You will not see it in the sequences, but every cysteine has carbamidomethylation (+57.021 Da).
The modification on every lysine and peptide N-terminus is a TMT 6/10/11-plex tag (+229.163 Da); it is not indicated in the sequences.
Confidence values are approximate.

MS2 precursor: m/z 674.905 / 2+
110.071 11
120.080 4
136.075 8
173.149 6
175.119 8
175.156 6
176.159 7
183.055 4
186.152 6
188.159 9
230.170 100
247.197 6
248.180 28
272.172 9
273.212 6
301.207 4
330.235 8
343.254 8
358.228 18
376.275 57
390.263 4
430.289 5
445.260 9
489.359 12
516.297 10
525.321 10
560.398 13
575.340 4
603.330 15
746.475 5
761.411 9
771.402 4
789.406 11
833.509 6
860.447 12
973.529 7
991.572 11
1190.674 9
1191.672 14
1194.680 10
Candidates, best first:
- QSASWALK [0.99]
Matched intensity: 62%; Bonds covered: 7 of 7; Order taken from the database: none
Marked peaks: 376.275 y1, 489.359 y2, 560.398 y3, 746.475 y4, 833.509 y5, 991.572 y7, 358.228 b1, 445.260 b2, 516.297 b3, 603.330 b4, 789.406 b5, 860.447 b6, 973.529 b7, 771.402 b5-18, 330.235 a1, 761.411 a5, 230.170 tag ion

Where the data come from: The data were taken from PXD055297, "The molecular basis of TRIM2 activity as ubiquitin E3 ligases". Species in the dataset: Homo sapiens and Mus musculus. Sample conditions: method: TMT isobaric labelling, high pH reversed-phase fractionation, nanoLC-MS/MS DDA; fraction: fraction 3. The sample was digested using trypsin. These are HCD spectra.